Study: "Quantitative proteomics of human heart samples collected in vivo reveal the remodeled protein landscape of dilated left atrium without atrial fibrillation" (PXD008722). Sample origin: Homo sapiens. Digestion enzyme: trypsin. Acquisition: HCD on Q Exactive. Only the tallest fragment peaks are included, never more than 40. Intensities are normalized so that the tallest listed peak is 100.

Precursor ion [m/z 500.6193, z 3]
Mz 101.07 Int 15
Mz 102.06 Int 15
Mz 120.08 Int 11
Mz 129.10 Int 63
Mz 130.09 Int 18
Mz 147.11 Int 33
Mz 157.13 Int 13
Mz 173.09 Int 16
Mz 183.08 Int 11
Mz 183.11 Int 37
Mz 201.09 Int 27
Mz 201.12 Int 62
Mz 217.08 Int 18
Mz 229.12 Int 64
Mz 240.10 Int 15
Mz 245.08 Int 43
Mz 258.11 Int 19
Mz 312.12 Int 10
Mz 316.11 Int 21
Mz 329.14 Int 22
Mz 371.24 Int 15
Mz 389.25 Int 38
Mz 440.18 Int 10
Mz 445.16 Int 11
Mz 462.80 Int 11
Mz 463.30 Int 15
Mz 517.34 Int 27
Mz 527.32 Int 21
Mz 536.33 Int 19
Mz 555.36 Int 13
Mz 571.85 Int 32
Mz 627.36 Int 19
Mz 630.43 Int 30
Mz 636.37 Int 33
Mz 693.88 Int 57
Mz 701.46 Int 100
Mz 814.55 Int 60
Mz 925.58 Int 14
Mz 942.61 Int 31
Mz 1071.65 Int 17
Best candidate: LDEAEQLALKGGKK
Reliability: 0.50
Could also be: LDEAEQIALKGGKK, 0.50
I/L variants: identical fragment masses.
Observed mass: 1498.836 Da
Fragment annotation, assuming the first: 147.11 (y1); 389.25 (y4); 517.34 (y5); 630.43 (y6); 701.46 (y7); 814.55 (y8); 942.61 (y9); 1071.65 (y10); 536.33 (y10^2); 571.85 (y11^2); 636.37 (y12^2); 693.88 (y13^2); 229.12 (b2); 129.10 (y1-H2O); 130.09 (y1-NH3); 371.24 (y4-H2O); 925.58 (y9-NH3); 463.30 (y9-NH3^2); 527.32 (y10-H2O^2); 627.36 (y12-H2O^2); 201.12 (a2); 173.09 (int(EA-CO)); 183.08 (int(EA-H2O)); 201.09 (int(EA)); 217.08 (int(DE-CO)); 240.10 (int(EQ-H2O)); 245.08 (int(DE)); 258.11 (int(EQ)); 316.11 (int(DEA)); 329.14 (int(AEQ)); 445.16 (int(DEAE)); 101.07 (Imm-Q); 102.06 (Imm-E)